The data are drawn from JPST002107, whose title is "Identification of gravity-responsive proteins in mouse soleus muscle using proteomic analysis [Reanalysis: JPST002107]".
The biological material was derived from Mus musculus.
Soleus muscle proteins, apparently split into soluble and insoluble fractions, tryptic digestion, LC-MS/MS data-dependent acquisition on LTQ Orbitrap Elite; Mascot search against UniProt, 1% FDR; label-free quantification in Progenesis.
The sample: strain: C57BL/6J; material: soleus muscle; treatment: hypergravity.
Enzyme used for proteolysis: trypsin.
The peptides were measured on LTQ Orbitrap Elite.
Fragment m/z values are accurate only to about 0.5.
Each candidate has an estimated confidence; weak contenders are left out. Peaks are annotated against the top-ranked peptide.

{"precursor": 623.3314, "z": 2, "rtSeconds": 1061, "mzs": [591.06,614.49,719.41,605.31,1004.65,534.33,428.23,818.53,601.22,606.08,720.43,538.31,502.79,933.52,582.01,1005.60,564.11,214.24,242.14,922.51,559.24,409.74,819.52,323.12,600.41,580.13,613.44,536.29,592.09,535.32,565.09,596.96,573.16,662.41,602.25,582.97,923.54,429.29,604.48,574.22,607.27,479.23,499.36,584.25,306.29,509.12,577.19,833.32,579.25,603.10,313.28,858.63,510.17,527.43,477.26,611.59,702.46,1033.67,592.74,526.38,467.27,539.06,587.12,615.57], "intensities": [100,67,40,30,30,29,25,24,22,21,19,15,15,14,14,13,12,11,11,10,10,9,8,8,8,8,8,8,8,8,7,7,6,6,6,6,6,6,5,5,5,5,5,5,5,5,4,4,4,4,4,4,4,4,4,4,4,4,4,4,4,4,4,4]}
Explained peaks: y(4) = 477.26; y(5) +G = 534.33; y(6) +K = 662.41; y(7) +G = 719.41; y(8) +V = 818.53; y(8)++ = 409.74; y(9) +D = 933.52; y(9)++ = 467.27; y(10) +A = 1004.65; y(10)++ = 502.79; y(11)++ +A = 538.31; b(2) +[Carbamidomethyl]-LA = 242.14; b(3) +A = 313.28; b(4) +D = 428.23; b(6) +VG = 584.25; y(7)-NH3 = 702.46; a(2) = 214.24; a(5) = 499.36; p-H2O++ = 614.49; b(4) M+1 = 429.29; y(5) M+1 = 535.32; y(7) M+1 = 720.43; y(8) M+1 = 819.52; y(10) M+1 = 1005.60
Best candidate: [Carbamidomethyl]-LAADVGKGSSQR 85%
Modifications: carbamidomethylation on the N-terminus | Formula: C50H88N18O19 | Precursor error: +0.7 ppm | Share of listed intensity explained: 49% | Protein: ADP/ATP translocase 1 (Slc25a4, P48962) | Measured neutral mass: 1244.648 Da